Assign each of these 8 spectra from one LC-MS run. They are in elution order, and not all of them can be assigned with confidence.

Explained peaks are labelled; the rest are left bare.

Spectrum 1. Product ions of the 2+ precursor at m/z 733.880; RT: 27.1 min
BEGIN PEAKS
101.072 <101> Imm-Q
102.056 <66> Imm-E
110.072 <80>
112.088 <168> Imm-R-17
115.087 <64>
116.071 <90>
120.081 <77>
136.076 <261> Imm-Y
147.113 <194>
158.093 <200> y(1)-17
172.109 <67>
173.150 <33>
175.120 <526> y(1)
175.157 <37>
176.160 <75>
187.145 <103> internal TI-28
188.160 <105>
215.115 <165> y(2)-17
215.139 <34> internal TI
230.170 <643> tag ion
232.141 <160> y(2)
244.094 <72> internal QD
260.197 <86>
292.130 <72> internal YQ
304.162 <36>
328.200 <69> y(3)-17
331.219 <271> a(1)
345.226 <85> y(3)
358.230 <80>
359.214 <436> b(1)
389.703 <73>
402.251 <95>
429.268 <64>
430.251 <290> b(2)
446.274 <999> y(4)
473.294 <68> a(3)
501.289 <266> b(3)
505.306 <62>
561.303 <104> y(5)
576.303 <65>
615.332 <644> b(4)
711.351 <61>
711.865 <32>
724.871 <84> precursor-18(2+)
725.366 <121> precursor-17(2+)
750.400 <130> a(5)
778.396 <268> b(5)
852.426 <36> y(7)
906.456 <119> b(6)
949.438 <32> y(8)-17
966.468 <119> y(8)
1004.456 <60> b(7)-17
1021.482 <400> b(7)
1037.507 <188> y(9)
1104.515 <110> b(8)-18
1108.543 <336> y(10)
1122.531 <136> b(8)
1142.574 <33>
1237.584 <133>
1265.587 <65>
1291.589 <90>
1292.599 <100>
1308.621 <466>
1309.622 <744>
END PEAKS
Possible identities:
- [TMT6plex]-EAANYQDTIGR (prob. 90%)
Explained intensity: 72%
Observed mass: 1465.745 Da

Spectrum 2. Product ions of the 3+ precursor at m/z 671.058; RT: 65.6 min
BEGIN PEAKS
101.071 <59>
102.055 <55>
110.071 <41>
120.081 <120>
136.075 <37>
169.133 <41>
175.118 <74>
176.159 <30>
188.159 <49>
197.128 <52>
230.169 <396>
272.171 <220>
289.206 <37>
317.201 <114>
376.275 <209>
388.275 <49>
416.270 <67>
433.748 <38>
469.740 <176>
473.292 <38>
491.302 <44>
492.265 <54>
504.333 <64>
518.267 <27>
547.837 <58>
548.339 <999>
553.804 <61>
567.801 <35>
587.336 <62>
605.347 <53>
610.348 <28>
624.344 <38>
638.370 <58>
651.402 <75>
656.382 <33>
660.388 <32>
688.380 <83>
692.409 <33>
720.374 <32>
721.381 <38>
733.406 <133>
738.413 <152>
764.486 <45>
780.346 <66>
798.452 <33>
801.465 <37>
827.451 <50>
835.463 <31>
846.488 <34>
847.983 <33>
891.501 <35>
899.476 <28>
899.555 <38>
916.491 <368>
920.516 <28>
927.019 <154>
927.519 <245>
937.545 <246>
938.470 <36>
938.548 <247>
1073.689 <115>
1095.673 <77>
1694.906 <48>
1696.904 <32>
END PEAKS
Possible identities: unidentified
Observed mass: 2010.152 Da

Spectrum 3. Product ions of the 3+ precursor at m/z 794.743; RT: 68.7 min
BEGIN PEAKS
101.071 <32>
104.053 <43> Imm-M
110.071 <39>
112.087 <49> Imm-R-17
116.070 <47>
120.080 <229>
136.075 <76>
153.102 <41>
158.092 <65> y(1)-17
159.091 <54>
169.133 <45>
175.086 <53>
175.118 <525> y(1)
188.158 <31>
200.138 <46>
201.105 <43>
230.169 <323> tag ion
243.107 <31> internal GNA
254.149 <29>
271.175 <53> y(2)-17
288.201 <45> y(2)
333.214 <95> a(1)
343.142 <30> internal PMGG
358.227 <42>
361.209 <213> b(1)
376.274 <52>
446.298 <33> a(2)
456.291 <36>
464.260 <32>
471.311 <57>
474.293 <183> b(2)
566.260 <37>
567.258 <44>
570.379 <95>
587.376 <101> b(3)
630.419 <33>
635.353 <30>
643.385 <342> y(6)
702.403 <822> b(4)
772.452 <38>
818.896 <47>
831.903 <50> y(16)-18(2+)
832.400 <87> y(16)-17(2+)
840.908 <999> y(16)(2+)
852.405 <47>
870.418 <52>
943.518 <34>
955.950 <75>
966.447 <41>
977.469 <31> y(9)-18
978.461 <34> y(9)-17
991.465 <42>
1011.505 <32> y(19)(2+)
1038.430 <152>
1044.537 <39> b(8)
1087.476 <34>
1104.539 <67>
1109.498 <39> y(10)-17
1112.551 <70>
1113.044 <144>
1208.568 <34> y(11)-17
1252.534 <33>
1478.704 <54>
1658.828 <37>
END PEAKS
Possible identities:
- [TMT6plex]-MLLDPMGGIVMTNDGNAILR plus a sodium ion in place of a proton (+21.982 Da), site not determined (prob. 40%)
Observed mass: 2381.207 Da

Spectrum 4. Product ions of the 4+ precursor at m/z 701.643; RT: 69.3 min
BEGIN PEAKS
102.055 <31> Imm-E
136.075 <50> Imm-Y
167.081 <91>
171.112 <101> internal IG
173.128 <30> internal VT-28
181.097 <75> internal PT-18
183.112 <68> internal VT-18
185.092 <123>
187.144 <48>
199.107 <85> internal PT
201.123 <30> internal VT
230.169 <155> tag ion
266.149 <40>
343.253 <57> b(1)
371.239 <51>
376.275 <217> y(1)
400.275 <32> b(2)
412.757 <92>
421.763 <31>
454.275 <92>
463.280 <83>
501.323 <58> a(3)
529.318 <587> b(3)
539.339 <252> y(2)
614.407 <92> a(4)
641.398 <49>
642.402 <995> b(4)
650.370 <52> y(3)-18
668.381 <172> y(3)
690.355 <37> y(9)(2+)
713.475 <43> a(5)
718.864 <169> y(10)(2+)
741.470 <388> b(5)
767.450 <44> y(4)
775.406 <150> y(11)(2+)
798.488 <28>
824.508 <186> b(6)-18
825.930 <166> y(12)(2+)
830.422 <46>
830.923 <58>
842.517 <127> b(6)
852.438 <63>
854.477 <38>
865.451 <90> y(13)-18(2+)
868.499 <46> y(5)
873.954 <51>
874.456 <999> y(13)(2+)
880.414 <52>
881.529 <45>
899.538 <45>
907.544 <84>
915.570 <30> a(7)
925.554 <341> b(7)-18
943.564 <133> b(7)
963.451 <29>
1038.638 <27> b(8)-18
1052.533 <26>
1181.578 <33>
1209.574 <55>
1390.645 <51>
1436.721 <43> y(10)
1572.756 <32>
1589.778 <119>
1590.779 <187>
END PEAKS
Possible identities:
- [TMT6plex]-LGEIVTTIPTIGFNVETVEYK[TMT6plex] with a sodium ion in place of a proton (+21.982 Da); the site is not settled (prob. 90%)
Observed mass: 2802.543 Da

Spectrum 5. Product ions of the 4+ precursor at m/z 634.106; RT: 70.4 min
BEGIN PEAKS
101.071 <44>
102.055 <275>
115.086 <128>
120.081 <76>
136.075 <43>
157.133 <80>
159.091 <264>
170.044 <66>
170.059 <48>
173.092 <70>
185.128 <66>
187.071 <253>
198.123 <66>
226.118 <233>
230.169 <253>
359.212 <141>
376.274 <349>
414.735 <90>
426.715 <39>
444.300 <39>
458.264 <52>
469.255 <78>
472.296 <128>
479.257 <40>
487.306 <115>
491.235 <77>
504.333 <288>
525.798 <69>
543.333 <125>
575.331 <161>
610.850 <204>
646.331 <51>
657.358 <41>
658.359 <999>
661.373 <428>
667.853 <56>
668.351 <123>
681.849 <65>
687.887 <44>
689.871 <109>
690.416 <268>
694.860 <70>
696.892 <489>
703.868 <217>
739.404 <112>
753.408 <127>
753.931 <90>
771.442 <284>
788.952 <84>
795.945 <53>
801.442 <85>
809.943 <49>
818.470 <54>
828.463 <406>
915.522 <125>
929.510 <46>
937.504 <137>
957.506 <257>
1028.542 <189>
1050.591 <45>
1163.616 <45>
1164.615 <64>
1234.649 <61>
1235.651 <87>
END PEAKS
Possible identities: not identified
Observed mass: 2532.395 Da

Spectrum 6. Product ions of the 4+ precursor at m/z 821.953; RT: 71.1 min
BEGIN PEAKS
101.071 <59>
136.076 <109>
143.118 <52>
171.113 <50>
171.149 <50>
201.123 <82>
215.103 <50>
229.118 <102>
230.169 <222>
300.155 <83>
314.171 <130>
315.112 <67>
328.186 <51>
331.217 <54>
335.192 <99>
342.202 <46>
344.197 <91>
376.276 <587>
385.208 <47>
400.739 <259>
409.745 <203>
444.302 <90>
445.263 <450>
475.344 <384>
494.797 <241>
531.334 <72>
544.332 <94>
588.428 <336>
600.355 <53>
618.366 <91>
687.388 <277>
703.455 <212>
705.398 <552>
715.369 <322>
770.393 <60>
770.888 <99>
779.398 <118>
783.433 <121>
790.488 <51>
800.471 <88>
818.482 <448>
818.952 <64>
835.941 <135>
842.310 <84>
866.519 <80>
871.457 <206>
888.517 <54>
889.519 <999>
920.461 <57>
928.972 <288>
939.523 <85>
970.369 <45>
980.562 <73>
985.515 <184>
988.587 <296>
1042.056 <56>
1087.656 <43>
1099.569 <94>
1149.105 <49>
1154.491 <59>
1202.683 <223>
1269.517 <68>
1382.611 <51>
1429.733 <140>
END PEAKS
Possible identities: no reliable match
Observed mass: 3283.783 Da

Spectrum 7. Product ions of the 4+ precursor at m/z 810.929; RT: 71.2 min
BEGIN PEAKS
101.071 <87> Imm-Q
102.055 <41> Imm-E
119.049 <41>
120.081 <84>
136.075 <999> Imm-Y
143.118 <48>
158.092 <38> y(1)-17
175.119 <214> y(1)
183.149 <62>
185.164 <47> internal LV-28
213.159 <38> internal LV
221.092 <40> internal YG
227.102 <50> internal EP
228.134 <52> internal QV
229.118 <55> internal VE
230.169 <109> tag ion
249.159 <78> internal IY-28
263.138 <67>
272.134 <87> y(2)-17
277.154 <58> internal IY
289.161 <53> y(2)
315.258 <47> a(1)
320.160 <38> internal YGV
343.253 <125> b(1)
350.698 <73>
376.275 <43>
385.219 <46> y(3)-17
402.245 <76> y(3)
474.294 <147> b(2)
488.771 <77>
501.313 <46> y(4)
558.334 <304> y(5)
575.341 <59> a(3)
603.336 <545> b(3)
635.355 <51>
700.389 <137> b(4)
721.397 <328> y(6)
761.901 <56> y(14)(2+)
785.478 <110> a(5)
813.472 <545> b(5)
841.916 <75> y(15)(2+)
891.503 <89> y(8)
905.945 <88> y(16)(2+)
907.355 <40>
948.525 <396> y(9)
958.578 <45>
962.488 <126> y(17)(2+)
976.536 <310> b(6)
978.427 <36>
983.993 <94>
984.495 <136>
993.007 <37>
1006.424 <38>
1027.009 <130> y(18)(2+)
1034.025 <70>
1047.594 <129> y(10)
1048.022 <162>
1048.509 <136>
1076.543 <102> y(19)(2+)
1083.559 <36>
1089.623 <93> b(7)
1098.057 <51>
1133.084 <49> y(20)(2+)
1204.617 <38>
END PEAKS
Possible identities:
- [TMT6plex]-LMEPIYLVEIQC[Carbamidomethyl]PEQVVGGIYGVLNR and a sodium ion in place of a proton (+21.982 Da), position not fixed by the fragments (prob. 90%)
Observed mass: 3239.687 Da

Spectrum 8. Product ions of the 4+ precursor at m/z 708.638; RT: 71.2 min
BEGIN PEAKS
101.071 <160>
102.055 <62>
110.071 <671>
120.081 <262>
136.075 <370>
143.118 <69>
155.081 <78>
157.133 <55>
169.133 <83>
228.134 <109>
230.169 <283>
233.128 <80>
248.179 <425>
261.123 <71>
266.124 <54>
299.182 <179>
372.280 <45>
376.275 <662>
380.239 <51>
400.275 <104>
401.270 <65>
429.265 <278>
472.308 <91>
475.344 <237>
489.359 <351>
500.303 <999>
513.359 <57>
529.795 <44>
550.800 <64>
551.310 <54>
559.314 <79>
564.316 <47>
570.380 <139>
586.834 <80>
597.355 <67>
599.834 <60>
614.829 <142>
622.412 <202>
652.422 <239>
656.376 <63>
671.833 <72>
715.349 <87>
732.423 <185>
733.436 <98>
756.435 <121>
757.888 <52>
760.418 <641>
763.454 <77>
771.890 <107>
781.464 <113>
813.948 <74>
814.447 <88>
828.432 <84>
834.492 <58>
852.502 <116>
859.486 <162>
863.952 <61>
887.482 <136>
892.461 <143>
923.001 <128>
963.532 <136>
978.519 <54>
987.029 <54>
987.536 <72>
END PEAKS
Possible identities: no peptide assigned
Observed mass: 2830.523 Da

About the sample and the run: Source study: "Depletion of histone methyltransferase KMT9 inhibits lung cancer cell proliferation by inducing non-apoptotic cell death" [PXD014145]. Taxon: Homo sapiens. Cells lysed in RapiGest/HEPES, reduced (DTT), alkylated (iodoacetamide), two-step trypsin digestion, iST desalting, TMT-10plex labelling, high-pH reversed-phase fractionation; nanoLC C18 on Q Exactive Plus, DDA top-10. Recorded for this sample: strain: A549; material: cells; time: 3 days after transfection; medium: DMEM with 10% fetal calf serum; mixed conditions: siControl and siKMT9alpha knock-down, 4 replicates each. Peptides were generated by digestion with trypsin. Fragmentation by HCD.